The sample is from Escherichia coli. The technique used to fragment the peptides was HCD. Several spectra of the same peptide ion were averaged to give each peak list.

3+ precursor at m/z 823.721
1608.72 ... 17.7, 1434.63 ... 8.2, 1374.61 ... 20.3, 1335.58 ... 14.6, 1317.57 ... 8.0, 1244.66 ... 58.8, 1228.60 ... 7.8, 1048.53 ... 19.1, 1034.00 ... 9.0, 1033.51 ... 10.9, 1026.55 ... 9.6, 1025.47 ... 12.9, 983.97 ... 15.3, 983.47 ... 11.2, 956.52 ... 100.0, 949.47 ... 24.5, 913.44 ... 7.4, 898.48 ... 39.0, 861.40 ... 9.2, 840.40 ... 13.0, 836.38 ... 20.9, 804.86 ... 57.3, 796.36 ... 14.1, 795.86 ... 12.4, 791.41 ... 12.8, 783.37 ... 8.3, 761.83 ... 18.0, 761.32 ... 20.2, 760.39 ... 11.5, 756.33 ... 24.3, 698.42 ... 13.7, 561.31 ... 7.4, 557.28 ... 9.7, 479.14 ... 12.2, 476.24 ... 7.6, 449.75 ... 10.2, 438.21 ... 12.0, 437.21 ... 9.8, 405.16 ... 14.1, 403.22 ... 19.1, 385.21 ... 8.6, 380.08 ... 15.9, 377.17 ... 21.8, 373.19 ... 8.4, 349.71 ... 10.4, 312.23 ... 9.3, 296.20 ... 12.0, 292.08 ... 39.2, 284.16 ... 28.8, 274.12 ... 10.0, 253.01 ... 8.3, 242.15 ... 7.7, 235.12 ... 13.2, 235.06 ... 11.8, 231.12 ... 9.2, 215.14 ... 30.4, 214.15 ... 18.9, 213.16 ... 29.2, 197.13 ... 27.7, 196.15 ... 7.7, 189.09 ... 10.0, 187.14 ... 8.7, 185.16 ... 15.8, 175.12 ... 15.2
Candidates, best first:
1) MCGLVMLLPHGYEGQGPEHSSAR: secure, 99%
Mods: none
Formula: C105H165N31O32S3
Intensity explained: 31%
Cleavages seen: 13 of 22
Explained peaks: 175.12: y(1), 235.06: b(2), 274.12: internal-CGL, 292.08: b(3), 373.19: internal-CGLV, 377.17: a(4), 405.16: b(4), 557.28: y(5), 756.33: y(14)++, 783.37: y(7), 795.86: y(15)-H2O++, 796.36: y(15)-NH3++, 804.86: y(15)++, 840.40: y(8), 861.40: y(16)++, 983.47: y(18)++, 983.97: y(18)++ M+1, 1025.47: y(10), 1374.61: y(13), 1608.72: y(15)